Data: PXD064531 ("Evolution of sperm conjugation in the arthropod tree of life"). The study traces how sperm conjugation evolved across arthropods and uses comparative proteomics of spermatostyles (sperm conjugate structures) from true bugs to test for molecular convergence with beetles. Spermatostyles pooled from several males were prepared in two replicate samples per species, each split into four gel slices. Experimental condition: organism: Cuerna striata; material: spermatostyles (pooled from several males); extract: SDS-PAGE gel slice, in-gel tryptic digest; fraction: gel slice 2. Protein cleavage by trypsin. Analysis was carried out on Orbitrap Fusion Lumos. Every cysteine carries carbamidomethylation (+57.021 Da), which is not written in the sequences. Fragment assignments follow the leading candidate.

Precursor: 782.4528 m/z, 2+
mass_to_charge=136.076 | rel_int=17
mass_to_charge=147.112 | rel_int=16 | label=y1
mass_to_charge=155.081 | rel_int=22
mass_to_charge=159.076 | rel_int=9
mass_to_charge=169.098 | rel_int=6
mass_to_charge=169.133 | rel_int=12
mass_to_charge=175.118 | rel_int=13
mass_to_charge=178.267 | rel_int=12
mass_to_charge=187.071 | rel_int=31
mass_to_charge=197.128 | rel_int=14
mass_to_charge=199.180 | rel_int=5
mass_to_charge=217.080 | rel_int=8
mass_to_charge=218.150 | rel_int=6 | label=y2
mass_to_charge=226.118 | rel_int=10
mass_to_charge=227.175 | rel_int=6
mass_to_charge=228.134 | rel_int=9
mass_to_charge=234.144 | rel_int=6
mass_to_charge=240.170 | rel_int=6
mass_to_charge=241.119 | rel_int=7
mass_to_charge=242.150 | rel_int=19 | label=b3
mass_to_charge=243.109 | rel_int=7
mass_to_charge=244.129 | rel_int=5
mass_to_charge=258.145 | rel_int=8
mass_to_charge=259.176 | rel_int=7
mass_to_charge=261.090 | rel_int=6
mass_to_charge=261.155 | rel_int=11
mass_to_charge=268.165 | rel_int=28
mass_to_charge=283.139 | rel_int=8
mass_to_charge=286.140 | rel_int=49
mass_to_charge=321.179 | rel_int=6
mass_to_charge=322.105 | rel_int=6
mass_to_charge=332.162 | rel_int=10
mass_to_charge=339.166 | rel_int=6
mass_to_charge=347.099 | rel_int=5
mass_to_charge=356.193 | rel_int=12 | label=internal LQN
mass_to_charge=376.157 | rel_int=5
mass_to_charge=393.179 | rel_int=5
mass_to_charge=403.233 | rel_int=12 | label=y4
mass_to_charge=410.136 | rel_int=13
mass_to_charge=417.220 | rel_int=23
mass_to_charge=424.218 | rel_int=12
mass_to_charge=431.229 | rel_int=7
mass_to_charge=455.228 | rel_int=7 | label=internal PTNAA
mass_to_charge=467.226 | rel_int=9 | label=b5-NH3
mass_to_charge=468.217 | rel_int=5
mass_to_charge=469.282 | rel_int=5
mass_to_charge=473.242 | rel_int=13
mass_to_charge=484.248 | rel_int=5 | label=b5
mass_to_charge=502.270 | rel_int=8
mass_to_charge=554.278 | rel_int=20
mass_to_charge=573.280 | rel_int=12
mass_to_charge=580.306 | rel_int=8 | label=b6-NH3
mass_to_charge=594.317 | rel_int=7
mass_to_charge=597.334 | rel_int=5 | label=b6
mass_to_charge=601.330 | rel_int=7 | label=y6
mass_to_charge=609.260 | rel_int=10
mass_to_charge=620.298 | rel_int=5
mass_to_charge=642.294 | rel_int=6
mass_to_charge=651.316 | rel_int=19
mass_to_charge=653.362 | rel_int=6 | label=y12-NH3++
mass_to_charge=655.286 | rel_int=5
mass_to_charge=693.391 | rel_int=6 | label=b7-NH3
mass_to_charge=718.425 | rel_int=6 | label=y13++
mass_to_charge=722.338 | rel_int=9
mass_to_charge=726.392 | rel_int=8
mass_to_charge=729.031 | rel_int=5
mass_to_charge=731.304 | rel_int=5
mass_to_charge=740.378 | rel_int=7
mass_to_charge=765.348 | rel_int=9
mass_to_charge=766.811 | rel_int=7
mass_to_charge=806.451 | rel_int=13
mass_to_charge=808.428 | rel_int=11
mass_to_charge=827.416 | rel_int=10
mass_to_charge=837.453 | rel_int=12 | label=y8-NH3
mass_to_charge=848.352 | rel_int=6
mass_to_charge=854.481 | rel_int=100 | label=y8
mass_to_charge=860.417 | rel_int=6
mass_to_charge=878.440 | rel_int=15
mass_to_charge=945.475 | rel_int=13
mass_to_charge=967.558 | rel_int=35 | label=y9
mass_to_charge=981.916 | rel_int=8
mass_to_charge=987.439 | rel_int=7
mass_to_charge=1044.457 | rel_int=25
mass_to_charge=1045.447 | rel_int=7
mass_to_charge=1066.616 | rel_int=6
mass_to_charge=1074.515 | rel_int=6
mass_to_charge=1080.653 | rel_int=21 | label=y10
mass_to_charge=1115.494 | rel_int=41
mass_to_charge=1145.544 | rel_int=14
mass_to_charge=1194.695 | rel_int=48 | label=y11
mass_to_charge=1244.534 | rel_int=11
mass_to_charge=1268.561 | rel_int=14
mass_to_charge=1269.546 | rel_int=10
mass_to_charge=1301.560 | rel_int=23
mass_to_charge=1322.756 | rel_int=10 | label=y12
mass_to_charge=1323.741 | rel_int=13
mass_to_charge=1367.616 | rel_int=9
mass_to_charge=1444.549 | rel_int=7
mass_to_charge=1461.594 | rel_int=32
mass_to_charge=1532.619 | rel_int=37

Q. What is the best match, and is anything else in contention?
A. GALQNIIPRPTNAAK, near certain
Looks chimeric with: DAVVPGLYACGEAGCSSVHGANR/3 at m/z 783.02, with 175.118: y1; 187.071: b2; 286.140: b3; 417.220: y4; 554.278: y5; 740.378: y7; 827.416: y8; 987.439: y9; 1044.457: y10; 1115.494: y11; 1301.560: y13; 1461.594: y14